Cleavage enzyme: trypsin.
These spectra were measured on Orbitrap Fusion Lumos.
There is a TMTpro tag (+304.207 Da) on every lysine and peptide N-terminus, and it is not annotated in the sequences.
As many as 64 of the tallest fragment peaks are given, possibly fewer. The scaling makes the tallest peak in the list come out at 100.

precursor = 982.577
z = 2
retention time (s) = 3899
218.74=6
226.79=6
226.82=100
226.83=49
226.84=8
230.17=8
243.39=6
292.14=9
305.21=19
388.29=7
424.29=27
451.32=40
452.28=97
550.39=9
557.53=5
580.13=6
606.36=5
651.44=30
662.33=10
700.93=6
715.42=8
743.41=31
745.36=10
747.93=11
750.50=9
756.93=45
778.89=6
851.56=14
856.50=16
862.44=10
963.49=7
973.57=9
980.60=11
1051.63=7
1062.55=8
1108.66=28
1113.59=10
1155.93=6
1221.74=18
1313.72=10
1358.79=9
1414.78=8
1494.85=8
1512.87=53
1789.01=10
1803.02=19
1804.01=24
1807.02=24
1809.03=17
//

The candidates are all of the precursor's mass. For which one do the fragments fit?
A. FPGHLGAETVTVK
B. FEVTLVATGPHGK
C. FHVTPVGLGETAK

Which one? A, FPGHLGAETVTVK.

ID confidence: 0.99
Ion assignments:
int PGH	292.14
cleaved tag	305.21
a1	424.29
y1	451.32
b1	452.28
y2	550.39
b3	606.36
y3	651.44
a4	715.42
b4	743.41
y12-H2O++	747.93
y4	750.50
y12++	756.93
y5	851.56
b5	856.50
precursor-H2O++	973.57
y6	980.60
y7	1051.63
y8	1108.66
b8	1113.59
y9	1221.74
b10	1313.72
y10	1358.79
b11	1414.78
y12-H2O	1494.85
y12	1512.87